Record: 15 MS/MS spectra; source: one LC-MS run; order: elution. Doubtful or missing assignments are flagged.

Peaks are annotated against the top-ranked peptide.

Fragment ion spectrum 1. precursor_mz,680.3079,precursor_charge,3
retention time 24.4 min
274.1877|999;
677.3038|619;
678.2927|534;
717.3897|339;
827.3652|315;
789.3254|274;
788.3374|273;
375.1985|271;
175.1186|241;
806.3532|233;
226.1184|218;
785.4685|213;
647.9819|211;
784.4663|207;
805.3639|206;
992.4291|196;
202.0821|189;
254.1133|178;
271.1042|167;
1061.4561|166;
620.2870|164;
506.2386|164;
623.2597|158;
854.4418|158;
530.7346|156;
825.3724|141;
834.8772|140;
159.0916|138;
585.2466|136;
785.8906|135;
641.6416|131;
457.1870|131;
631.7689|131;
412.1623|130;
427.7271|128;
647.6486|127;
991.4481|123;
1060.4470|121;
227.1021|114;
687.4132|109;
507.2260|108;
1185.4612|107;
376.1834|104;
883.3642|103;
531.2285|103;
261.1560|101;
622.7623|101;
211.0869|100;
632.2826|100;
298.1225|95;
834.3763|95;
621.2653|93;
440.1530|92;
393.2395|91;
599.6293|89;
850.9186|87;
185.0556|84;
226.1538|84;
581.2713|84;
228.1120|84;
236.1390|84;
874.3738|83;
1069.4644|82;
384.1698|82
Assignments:
274.19 → y2
717.39 → y6
827.37 → b9-H3PO4
175.12 → y1
647.98 → precursor-H3PO4+++ isotope
854.44 → y7
834.88 → y14++
785.89 → y14-H3PO4++
427.73 → y7++
647.65 → precursor-H3PO4+++
1185.46 → b11
883.36 → b16++
632.28 → y10-H2O++
834.38 → b16-H3PO4++
Leading candidate: SGPESGRSS[+79.9663]PYHSQLDVR (confidence 65%); SGPESGRS[+79.9663]SPYHSQLDVR (confidence 15%); SGPES[+79.9663]GRSSPYHSQLDVR (confidence 10%)
The doubt is over which residue is modified.

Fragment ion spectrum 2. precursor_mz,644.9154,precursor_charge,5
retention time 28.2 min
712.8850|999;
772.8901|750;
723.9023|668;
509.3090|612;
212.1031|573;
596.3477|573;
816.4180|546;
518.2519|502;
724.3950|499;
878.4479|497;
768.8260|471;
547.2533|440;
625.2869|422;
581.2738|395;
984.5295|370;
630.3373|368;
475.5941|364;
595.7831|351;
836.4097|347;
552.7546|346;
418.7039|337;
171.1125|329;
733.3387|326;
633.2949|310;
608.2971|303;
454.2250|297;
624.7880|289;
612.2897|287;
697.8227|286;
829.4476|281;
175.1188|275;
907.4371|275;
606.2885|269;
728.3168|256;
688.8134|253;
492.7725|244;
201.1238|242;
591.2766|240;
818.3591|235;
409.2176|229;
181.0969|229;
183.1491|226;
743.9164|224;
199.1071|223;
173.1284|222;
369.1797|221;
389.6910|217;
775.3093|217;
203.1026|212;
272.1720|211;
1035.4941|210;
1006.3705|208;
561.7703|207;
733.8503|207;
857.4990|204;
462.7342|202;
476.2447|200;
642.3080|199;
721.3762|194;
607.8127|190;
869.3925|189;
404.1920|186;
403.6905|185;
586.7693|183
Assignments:
772.89 → y15++
723.90 → y15-H3PO4++
509.31 → y5
212.10 → internal-PN
596.35 → y6
518.25 → b9++
878.45 → y17++
625.29 → b12-NH3++
581.27 → b11-H2O++
836.41 → b7
552.75 → b10-H2O++
418.70 → b7++
733.34 → b14++
608.30 → b5
454.23 → b8++
624.79 → b12-H2O++
697.82 → b13++
829.45 → y17-H3PO4++
907.44 → b8
688.81 → b13-H2O++
201.12 → y2-NH3
203.10 → b3-H2O++
1035.49 → b9
561.77 → b10++
476.24 → b4-H2O
721.38 → b6
Leading candidate: REHANIDAQSGSQAPNPSTTIS[+79.9663]PGKSPPPAK (confidence 55%); REHANIDAQSGSQAPNPSTT[+79.9663]ISPGKSPPPAK (confidence 10%); REHANIDAQSGSQAPNPS[+79.9663]TTISPGKSPPPAK (confidence 10%); REHANIDAQSGSQAPNPST[+79.9663]TISPGKSPPPAK (confidence 10%); something else (confidence 15%)
The doubt is over which residue is modified.

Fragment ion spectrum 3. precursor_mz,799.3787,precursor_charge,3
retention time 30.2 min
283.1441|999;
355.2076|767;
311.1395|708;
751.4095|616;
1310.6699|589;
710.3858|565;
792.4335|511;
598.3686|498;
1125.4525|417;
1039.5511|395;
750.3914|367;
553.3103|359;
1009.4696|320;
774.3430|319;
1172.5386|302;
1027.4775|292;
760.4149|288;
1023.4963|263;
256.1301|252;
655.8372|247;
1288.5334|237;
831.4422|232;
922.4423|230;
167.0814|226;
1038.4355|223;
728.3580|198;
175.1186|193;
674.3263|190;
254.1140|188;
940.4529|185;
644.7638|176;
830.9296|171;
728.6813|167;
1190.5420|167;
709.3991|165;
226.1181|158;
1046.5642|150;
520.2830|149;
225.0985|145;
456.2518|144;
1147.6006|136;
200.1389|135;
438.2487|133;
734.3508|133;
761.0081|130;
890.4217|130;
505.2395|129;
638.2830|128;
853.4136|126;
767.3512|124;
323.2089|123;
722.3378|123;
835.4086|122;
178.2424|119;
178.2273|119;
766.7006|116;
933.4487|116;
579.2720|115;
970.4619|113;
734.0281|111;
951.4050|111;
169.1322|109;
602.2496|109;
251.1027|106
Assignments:
355.21 → y6-H2O++
1310.67 → y12
710.39 → y6-NH3
598.37 → y5
1039.55 → y9
655.84 → y12++
175.12 → y1
254.11 → b3-H3PO4
830.93 → y16++
709.40 → y6-H2O
520.28 → y9++
638.28 → b7-H3PO4
579.27 → internal-PPATDP
Leading candidate: SS[+79.9663]PPATDPGPVPSSPSQEPPTKR (confidence 55%); S[+79.9663]SPPATDPGPVPSSPSQEPPTKR (confidence 20%); SSPPAT[+79.9663]DPGPVPSSPSQEPPTKR (confidence 15%)
The doubt is over which residue is modified.

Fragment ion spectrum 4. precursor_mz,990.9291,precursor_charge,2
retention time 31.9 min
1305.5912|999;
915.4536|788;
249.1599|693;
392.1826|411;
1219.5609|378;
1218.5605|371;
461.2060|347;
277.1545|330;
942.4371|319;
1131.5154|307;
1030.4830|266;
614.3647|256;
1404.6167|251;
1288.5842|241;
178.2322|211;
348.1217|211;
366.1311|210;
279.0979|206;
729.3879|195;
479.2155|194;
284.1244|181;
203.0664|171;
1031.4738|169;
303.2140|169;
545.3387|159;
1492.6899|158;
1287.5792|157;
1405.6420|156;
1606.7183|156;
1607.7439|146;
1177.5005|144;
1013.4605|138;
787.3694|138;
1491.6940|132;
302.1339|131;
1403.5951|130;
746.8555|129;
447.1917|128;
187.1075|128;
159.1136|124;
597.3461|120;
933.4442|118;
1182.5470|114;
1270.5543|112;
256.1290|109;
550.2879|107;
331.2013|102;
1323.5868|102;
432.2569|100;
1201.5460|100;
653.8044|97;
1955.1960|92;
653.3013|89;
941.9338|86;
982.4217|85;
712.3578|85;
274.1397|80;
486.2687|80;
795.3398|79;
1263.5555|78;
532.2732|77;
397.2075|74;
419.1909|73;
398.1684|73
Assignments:
1305.59 → y12-H3PO4
915.45 → y8-H3PO4
249.16 → a2
392.18 → b3
1219.56 → y11-H3PO4 isotope
1218.56 → y11-H3PO4
461.21 → b4-H2O
277.15 → b2
1030.48 → y9-H3PO4
614.36 → y5-H3PO4
348.12 → internal-YDS-H2O
366.13 → internal-YDS
279.10 → internal-YD
729.39 → y6-H3PO4
479.22 → b4
284.12 → internal-DSV-H2O
203.07 → internal-DS
303.21 → y2
545.34 → y4
1492.69 → y14-H3PO4 isotope
1606.72 → y15-H3PO4
1491.69 → y14-H3PO4
302.13 → internal-DSV
187.11 → internal-SV
159.11 → internal-SV-CO
256.13 → internal-SVS-H2O
432.26 → y3
653.80 → y12-H3PO4++ isotope
653.30 → y12-H3PO4++
941.93 → precursor-H3PO4++
982.42 → precursor-NH3++
274.14 → internal-SVS
795.34 → y14++
Leading candidate: LYDSVSSTDGEDS[+79.9663]LERK (confidence 99%)
Molecular formula: C78H126N21O37P
Precursor error: +3.8 ppm
Residues the ladder does not order: L1-Y2, V5-S13, R16-K17

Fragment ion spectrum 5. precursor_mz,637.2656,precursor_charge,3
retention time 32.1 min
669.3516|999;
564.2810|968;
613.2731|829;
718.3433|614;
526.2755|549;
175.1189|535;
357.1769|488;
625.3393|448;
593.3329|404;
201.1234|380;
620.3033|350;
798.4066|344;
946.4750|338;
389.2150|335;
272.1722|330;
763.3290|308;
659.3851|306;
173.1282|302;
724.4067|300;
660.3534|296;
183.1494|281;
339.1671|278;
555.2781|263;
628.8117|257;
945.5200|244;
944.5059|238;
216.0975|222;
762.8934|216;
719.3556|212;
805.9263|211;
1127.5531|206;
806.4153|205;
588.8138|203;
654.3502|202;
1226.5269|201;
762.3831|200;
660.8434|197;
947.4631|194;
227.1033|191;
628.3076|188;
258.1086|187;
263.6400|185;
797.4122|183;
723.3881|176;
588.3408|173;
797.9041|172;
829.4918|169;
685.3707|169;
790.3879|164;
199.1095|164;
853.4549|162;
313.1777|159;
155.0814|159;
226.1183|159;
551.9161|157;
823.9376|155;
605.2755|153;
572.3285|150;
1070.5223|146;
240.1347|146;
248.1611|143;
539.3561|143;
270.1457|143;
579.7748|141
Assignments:
526.28 → y4
175.12 → y1
625.34 → y5
389.22 → y3
763.33 → y13-H3PO4++
724.41 → y6
263.64 → y4++
853.45 → y7
313.18 → y5++
605.28 → y10-NH3++
270.15 → b3-NH3
Leading candidate: SAKDS[+79.9663]DDEEEVVHVDR (confidence 80%); S[+79.9663]AKDSDDEEEVVHVDR (confidence 10%)
The doubt is over which residue is modified.

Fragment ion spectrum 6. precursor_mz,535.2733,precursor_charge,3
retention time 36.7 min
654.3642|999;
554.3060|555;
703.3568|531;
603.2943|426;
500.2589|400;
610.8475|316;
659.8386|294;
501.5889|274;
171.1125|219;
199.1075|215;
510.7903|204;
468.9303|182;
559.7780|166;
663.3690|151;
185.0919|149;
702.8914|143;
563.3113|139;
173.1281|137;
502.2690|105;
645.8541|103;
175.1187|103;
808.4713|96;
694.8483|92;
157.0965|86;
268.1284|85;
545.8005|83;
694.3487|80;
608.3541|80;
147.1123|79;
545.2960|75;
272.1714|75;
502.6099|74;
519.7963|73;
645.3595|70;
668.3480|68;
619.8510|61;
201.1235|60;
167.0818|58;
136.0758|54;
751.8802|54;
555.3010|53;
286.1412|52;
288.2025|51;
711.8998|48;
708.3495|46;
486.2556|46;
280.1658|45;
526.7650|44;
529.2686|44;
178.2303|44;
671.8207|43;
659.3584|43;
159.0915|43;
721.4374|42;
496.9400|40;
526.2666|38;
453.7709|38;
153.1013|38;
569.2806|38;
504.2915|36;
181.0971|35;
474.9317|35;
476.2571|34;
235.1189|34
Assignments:
654.36 → y12-H3PO4++
554.31 → y10-H3PO4++
703.36 → y12++
603.29 → y10++
500.26 → y4
610.85 → y11-H3PO4++
659.84 → y11++
501.59 → y13+++
171.11 → a2
199.11 → b2
510.79 → y9-H3PO4++
559.78 → y9++
185.09 → internal-PS
702.89 → y13-H3PO4++
173.13 → internal-SI-CO
175.12 → y1
694.85 → y12-NH3++
157.10 → internal-PS-CO
268.13 → b3-H2O
694.35 → y12-H2O++
502.61 → precursor-H3PO4+++
668.35 → y6-H3PO4
201.12 → internal-SI
167.08 → internal-PS-H2O
751.88 → y13++
286.14 → b3
486.26 → b5
529.27 → precursor-H2O+++
569.28 → y5-H3PO4
181.10 → b2-H2O
Leading candidate: TPSISPVRVS[+79.9663]PNNR (confidence 99%)
Molecular formula: C64H111N22O24P
Precursor error: +6.3 ppm
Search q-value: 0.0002
Residues the ladder does not order: P6-S10, P11-N13

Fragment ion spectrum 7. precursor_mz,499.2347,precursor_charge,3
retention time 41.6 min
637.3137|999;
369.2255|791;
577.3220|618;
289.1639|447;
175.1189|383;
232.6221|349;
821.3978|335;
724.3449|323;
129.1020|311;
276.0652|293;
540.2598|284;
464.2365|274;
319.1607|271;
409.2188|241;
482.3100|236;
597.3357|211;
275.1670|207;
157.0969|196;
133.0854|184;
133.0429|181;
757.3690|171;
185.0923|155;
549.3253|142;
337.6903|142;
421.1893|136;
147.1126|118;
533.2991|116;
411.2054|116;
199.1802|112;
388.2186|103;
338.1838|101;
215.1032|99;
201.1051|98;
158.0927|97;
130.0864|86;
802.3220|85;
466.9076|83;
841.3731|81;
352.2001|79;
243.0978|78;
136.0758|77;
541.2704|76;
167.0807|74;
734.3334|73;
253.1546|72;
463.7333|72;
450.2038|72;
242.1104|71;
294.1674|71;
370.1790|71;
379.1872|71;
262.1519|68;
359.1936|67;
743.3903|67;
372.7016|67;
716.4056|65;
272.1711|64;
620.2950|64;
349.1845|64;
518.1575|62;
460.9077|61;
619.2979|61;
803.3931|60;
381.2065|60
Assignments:
637.31 → y5
577.32 → b5-H3PO4
289.16 → b5-H3PO4++
175.12 → y1
232.62 → b4-H3PO4++
821.40 → y7
724.34 → y6
540.26 → y4
464.24 → b4-H3PO4
319.16 → y5++
409.22 → y3
157.10 → internal-PS-CO
185.09 → internal-PS
337.69 → b6-H3PO4++
421.19 → b7-H2O++
411.21 → y7++
158.09 → y1-NH3
841.37 → b7-H2O
167.08 → internal-PS-H2O
294.17 → b2
262.15 → y2
619.30 → y5-H2O
803.39 → y7-H2O
381.21 → b7-H3PO4++
Leading candidate: HRTS[+79.9663]LPSPMFSR (confidence 80%); HRT[+79.9663]SLPSPMFSR (confidence 20%)
The doubt is over which residue is modified.

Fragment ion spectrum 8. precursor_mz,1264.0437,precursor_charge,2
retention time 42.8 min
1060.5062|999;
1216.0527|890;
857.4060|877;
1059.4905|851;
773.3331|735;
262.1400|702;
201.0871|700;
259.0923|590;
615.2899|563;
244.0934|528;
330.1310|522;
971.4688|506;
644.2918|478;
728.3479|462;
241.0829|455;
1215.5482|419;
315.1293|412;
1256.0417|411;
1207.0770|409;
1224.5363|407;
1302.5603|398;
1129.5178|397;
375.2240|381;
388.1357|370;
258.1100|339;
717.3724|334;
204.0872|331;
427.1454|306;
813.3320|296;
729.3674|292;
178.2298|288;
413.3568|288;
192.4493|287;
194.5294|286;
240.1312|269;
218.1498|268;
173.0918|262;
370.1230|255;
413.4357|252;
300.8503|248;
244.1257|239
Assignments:
857.41 → b9
1059.49 → y9
262.14 → y2
615.29 → y5-NH3
244.09 → b3
728.35 → b8
315.13 → b4
375.22 → y3
258.11 → internal-DAA
244.13 → y2-H2O
Leading candidate: GDAAGDKLELSEDS[+79.9663]PNSEQELDK (confidence 65%); GDAAGDKLELS[+79.9663]EDSPNSEQELDK (confidence 20%)
The doubt is over which residue is modified.

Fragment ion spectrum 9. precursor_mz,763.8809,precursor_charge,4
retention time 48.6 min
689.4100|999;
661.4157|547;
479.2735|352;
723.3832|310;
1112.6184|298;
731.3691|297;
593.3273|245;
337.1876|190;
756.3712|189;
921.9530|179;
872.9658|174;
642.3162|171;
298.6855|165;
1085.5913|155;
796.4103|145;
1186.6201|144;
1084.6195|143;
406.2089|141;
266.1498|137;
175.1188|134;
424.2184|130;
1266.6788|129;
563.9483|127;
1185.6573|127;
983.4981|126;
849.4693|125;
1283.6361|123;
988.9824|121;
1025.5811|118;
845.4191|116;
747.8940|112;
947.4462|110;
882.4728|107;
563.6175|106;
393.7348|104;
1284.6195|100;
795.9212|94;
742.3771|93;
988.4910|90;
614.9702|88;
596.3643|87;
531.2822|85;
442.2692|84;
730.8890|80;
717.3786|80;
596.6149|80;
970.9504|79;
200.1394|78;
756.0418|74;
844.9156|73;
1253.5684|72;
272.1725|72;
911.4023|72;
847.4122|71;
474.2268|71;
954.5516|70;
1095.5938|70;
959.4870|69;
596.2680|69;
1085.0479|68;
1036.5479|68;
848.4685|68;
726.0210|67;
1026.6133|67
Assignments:
689.41 → b7
661.42 → a7
479.27 → b5
1112.62 → b12
593.33 → y12-H3PO4++
337.19 → internal-PPAA
921.95 → y19-H3PO4++
642.32 → y12++
298.69 → y5++
1084.62 → a12
266.15 → internal-APP
175.12 → y1
424.22 → internal-PPAAS
1185.66 → y12-H3PO4
849.47 → y8-H3PO4
1283.64 → y12
1025.58 → b11
845.42 → y17-H3PO4++ isotope
947.45 → y8
393.73 → b8++
596.36 → y5
970.95 → y19++
844.92 → y17-H3PO4++
272.17 → y2
474.23 → y8++
954.55 → b10
1095.59 → b12-NH3
596.27 → y17+++
1085.05 → y23-H3PO4++
Leading candidate: RAPPGPLPPAASPGPPAAS[+79.9663]PPAAPSS[+79.9663]PRAPR (confidence 80%); RAPPGPLPPAASPGPPAAS[+79.9663]PPAAPS[+79.9663]SPRAPR (confidence 10%)
The doubt is over which residue is modified.

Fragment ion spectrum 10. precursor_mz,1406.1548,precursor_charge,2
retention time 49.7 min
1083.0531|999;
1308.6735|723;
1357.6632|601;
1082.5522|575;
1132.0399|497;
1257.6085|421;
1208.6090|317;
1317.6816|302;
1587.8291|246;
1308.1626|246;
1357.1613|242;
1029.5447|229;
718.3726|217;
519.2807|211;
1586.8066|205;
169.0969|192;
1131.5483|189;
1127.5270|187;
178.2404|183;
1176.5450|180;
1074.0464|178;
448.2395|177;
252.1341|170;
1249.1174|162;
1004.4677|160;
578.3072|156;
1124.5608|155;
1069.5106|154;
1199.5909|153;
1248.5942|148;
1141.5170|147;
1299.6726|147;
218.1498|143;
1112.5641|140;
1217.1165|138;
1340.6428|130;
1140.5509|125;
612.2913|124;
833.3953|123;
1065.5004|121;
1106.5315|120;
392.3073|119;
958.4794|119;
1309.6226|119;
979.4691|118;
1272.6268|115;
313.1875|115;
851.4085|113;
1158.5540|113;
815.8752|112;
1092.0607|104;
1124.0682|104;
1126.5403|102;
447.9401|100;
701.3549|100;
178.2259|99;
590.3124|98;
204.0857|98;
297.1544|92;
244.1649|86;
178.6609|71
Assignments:
1083.05 → y22-H3PO4++ isotope
1357.66 → precursor-H3PO4++ isotope
1082.55 → y22-H3PO4++
1257.61 → y13-H2O
1357.16 → precursor-H3PO4++
718.37 → y7
519.28 → y5
1586.81 → y16
1131.55 → y22++
1127.53 → b11-H3PO4
1176.55 → y12
448.24 → y4
1004.47 → y10
1248.59 → b25-H3PO4++
218.15 → y2
1217.12 → y25-H3PO4++
833.40 → y8
1158.55 → y12-H2O
701.35 → y7-NH3
590.31 → y6
Leading candidate: T[+79.9663]VPATPPRTGS[+79.9663]PLTVATGNDQAATEAK (confidence 70%); TVPAT[+79.9663]PPRTGS[+79.9663]PLTVATGNDQAATEAK (confidence 15%); T[+79.9663]VPATPPRT[+79.9663]GSPLTVATGNDQAATEAK (confidence 5%)
The doubt is over which residue is modified.

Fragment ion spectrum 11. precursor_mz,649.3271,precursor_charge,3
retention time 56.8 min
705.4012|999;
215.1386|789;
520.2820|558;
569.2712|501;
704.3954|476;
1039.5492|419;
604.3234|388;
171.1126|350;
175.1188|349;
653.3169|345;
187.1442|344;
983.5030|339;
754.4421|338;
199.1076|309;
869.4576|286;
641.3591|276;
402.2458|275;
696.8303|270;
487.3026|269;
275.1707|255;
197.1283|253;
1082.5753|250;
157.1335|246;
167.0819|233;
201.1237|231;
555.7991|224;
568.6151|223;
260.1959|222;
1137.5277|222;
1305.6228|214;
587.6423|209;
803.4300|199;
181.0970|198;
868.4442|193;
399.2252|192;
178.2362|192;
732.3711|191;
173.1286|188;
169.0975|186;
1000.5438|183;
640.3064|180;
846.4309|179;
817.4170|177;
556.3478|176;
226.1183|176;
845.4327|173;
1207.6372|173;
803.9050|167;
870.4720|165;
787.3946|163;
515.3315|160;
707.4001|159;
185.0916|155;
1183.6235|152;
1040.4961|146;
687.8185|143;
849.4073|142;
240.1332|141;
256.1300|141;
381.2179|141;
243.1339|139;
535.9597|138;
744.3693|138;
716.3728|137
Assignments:
215.14 → a2
520.28 → y10-H3PO4++
569.27 → y10++
704.40 → y14-H3PO4++
1039.55 → y10-H3PO4
604.32 → y12-H3PO4++
175.12 → y1
653.32 → y12++
641.36 → b6
696.83 → y13++
487.30 → y4
555.80 → y11-H3PO4++
1137.53 → y10
1305.62 → y12
803.43 → y16-H3PO4++
399.23 → internal-PTLS
1207.64 → y12-H3PO4
803.91 → y15++
1040.50 → y9
687.82 → y13-H2O++
256.13 → internal-SPA
243.13 → b2
744.37 → y14-H2O++
Leading candidate: ELPTLSPAPDTGLS[+79.9663]PSKR (confidence 85%); ELPTLSPAPDT[+79.9663]GLSPSKR (confidence 15%)
The doubt is over which residue is modified.
Molecular formula: C81H137N22O31P
Precursor error: +1.9 ppm
Residues the ladder does not order: E1-L2, T4-L5, P7-A8, D10-S14, P15-K17

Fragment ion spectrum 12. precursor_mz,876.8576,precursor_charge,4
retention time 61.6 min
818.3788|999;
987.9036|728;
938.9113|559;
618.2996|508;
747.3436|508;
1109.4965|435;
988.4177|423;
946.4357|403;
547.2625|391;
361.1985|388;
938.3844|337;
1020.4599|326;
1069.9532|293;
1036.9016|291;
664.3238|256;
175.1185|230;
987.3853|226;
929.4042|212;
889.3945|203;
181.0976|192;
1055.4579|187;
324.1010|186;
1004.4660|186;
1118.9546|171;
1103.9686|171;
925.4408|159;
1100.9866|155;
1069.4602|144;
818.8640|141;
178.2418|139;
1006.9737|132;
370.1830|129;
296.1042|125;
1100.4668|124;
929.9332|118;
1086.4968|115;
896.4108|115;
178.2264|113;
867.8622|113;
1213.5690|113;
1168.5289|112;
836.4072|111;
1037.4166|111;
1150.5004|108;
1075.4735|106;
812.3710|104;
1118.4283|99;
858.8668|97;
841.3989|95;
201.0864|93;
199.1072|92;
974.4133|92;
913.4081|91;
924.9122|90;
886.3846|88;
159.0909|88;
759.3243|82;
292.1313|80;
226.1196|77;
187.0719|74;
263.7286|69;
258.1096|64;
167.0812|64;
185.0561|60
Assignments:
818.38 → y7
987.90 → b20-H3PO4++
618.30 → y5
747.34 → y6
1109.50 → y9
946.44 → y8
547.26 → y4
361.20 → y2
938.38 → b19-H3PO4++
1069.95 → b21-H3PO4++ isotope
1036.90 → b20++
175.12 → y1
987.39 → b19++
929.40 → y8-NH3
324.10 → internal-YC[+57.0215]
1100.99 → y19-NH3++
1069.46 → b21-H3PO4++
370.18 → b4-H3PO4
296.10 → internal-YC[+57.0215]-CO
1100.47 → y19-H2O++
1118.43 → b21++
201.09 → internal-AE
886.38 → y15-NH3++
159.09 → imm W
292.13 → internal-YQ
226.12 → internal-PQ
187.07 → internal-DA
258.11 → internal-DAA
Leading candidate: SGS[+79.9663]RPQS[+79.9663]PSGDAESRGDAAVYC[+57.0215]YQAEAGEWR (confidence 45%); S[+79.9663]GSRPQS[+79.9663]PSGDAESRGDAAVYC[+57.0215]YQAEAGEWR (confidence 20%); SGS[+79.9663]RPQSPSGDAES[+79.9663]RGDAAVYC[+57.0215]YQAEAGEWR (confidence 5%); SGSRPQS[+79.9663]PSGDAES[+79.9663]RGDAAVYC[+57.0215]YQAEAGEWR (confidence 5%); something else (confidence 25%)
The doubt is over which residue is modified.

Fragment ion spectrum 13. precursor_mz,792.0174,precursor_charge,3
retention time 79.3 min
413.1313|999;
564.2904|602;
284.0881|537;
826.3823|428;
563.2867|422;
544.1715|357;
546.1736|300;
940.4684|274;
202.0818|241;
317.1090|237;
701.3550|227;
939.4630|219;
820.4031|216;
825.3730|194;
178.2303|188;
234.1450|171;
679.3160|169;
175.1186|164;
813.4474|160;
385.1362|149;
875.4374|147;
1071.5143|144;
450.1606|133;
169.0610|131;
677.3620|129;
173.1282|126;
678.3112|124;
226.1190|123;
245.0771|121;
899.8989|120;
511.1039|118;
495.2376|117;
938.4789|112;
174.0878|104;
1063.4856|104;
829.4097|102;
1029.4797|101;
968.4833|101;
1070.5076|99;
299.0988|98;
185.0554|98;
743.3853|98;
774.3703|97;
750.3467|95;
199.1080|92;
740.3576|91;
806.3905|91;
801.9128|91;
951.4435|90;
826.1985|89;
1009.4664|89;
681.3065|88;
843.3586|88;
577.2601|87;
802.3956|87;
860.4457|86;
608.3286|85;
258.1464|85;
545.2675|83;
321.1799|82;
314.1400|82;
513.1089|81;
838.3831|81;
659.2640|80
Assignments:
202.08 → b2
317.11 → b3
820.40 → y8
234.15 → y2
678.31 → b6
495.24 → y5
174.09 → a2
1063.49 → y11-H3PO4
1029.48 → y18++
299.10 → b3-H2O
185.06 → b2-NH3
750.35 → y14-H3PO4++
577.26 → b5
802.40 → y8-H2O
608.33 → y6
321.18 → y3
Leading candidate: NSDLFTVLS[+79.9663]RSSS[+79.9663]PDLSSSSK (confidence 50%); NSDLFTVLSRSS[+79.9663]S[+79.9663]PDLSSSSK (confidence 15%); NSDLFTVLSRS[+79.9663]SS[+79.9663]PDLSSSSK (confidence 10%); NSDLFTVLS[+79.9663]RSS[+79.9663]SPDLSSSSK (confidence 10%)
The doubt is over which residue is modified.

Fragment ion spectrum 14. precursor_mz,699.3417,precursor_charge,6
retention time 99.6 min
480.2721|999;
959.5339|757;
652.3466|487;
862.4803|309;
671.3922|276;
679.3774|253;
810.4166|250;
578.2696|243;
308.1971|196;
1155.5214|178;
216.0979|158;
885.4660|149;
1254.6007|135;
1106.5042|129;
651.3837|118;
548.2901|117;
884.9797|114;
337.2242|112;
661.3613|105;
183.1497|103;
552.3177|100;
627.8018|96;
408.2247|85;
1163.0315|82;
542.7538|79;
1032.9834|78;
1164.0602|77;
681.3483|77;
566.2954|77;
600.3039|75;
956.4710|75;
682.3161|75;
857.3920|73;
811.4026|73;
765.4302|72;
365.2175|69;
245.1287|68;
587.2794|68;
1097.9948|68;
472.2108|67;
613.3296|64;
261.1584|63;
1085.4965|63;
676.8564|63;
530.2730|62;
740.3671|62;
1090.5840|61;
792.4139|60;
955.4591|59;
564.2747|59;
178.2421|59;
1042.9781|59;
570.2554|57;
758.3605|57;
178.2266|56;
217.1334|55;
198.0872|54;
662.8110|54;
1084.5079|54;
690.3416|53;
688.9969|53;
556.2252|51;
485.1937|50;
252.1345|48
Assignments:
480.27 → y8++
959.53 → y8
652.35 → y5
862.48 → y7
578.27 → b10++
308.20 → internal-PPL
1155.52 → b10
216.10 → b2
1254.60 → b11
1106.50 → b21-H3PO4++
884.98 → y17++
552.32 → internal-PPLPF
627.80 → b11++
408.22 → y3
1163.03 → b22-H3PO4++
542.75 → b9++
600.30 → b5
765.43 → y6
365.22 → internal-IPGP
245.13 → internal-PF
472.21 → b4
261.16 → y2
1090.58 → y9
955.46 → b8
758.36 → b14++
217.13 → internal-PF-CO
198.09 → b2-H2O
662.81 → b12-NH3++
1084.51 → b9
556.23 → internal-PEEEA
252.13 → internal-PGP
Leading candidate: SQQQKPEEEAVSSSQS[+79.9663]PTATEIPGPLGSGLMPPLPFFNK (confidence 55%); SQQQKPEEEAVSSS[+79.9663]QSPTATEIPGPLGSGLMPPLPFFNK (confidence 10%); SQQQKPEEEAVSS[+79.9663]SQSPTATEIPGPLGSGLMPPLPFFNK (confidence 10%); something else (confidence 25%)
The doubt is over which residue is modified.

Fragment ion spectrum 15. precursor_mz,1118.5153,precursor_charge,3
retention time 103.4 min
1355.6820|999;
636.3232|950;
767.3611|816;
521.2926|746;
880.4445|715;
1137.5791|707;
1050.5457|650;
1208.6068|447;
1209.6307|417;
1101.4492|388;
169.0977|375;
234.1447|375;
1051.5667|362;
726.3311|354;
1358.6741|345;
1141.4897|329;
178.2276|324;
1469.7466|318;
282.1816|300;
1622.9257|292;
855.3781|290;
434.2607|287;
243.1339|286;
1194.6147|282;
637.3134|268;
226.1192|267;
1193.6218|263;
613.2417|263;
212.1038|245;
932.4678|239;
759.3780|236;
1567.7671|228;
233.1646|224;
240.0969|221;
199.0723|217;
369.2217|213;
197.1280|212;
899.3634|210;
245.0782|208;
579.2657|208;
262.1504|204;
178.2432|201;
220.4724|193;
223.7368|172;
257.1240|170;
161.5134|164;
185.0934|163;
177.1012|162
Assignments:
1355.68 → y13
636.32 → y6
767.36 → y7
521.29 → y5
880.44 → y8
1137.58 → y11
1050.55 → y10
1208.61 → y12
169.10 → internal-PA
234.14 → y2
282.18 → internal-PAI
434.26 → y4
243.13 → internal-EL
212.10 → internal-NP
245.08 → internal-ED
185.09 → b2-H3PO4
Leading candidate: TT[+79.9663]TSEELEDMLESGNPAIFASGIIMDSSISK (confidence 25%); TTTS[+79.9663]EELEDMLESGNPAIFASGIIMDSSISK (confidence 20%); T[+79.9663]TTSEELEDMLESGNPAIFASGIIMDSSISK (confidence 20%); TTT[+79.9663]SEELEDMLESGNPAIFASGIIMDSSISK (confidence 10%); something else (confidence 25%)
The doubt is over which residue is modified.

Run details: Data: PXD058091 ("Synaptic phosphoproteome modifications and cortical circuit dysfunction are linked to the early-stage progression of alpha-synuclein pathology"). This sample is of Mus musculus origin. Sample details: strain: C57; material: sensorimotor cortex homogenate; treatment: monomeric alpha-synuclein (control); time: 3 months post-injection; extract: phosphopeptide enrichment (PolyMAC). Digest: trypsin. Acquisition: HCD on Orbitrap Fusion Lumos.